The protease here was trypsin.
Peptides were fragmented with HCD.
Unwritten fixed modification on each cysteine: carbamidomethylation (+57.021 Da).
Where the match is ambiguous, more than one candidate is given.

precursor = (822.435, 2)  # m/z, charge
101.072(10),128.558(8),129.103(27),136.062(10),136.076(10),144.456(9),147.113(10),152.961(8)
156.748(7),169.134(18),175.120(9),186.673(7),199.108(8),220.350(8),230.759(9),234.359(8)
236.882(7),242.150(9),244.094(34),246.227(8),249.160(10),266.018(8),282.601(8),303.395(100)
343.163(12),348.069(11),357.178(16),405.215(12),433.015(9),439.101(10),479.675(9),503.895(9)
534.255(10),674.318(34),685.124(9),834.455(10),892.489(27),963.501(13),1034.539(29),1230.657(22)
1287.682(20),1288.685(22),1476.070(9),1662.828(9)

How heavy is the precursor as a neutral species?
Neutral mass: 1642.855 Da; formula: (m/z − 1.00728) × 2.

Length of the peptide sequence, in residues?
Residue count: 15.

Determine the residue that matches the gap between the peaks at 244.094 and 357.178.
Gap of 113.084 observed, consistent with residue mass 113.084 for leucine or isoleucine (L/I).

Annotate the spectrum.
147.113 y1+ +K; 834.455 y7+; 963.501 y8+ +E; 1034.539 y9+ +A; 1230.657 y11+ +PV; 1287.682 y12+ +G; 244.094 b2+ +QD; 357.178 b3+ +L; 129.103 y1-H2O+; 101.072 a1+; 1288.685 y12+ isotope

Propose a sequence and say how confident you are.
QDLGPVAEVETTKEK
Match probability: 99%
Other candidates: none in contention